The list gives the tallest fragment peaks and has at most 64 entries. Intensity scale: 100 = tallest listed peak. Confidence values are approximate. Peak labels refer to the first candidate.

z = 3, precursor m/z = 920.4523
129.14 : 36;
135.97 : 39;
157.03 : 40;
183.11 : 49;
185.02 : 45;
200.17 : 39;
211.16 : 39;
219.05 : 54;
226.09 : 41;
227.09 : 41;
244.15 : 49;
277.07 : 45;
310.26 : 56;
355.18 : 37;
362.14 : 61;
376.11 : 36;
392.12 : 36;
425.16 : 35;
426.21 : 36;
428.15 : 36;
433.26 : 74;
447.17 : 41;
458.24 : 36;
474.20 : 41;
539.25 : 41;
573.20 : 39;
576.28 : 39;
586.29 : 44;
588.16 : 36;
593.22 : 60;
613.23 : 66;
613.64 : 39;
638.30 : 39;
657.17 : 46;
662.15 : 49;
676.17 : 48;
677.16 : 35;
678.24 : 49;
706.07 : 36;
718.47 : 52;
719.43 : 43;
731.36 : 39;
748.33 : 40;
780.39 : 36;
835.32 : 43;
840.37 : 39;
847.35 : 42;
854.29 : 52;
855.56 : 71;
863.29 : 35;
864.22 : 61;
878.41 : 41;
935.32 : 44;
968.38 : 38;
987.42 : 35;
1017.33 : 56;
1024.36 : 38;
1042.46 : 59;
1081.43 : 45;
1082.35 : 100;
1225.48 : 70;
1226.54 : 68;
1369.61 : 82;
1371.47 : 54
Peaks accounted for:
362.14  y_3
433.26  y_4
718.47  y_7
878.41  y_8
1225.48  y_11
657.17  y_12^2
1369.61  y_13
840.37  y_16^2
219.05  b_2
854.29  b_7
968.38  b_8
1081.43  b_9
135.97  Y immonium
1226.54  y_11 iso1
Assignment: AFFEDMLNLPLVGSPSYC[Carbamidomethyl]TALATNK
Conf.: 90%
Alternative assignments: -
Monoisotopic mass: 2758.3346 Da; Precursor error: +0.2 ppm; Matched intensity: 25%; Bond coverage: 11 of 24; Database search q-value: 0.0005; Order not shown by the fragments: A1-F2, F3-L7, P10-V12, P15-Y17, T19-L21, T23-K25

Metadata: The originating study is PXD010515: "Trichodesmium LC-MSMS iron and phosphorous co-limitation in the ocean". In terms of species, the sample is from Trichodesmium erythraeum IMS101. Trichodesmium erythraeum IMS101 was grown under replete, iron-limited, phosphorus-limited and Fe/P co-limited conditions. Cell lines had been selected under 380 or 750 ppm CO2 for about 7 years. The study compares label-free proteomes across nutrient and CO2 treatments with three biological replicates each. Conditions of this sample: strain: IMS101. enzyme=trypsin. Data were collected on Orbitrap Fusion. Low-resolution MS/MS; allow 0.5 m/z on fragment masses.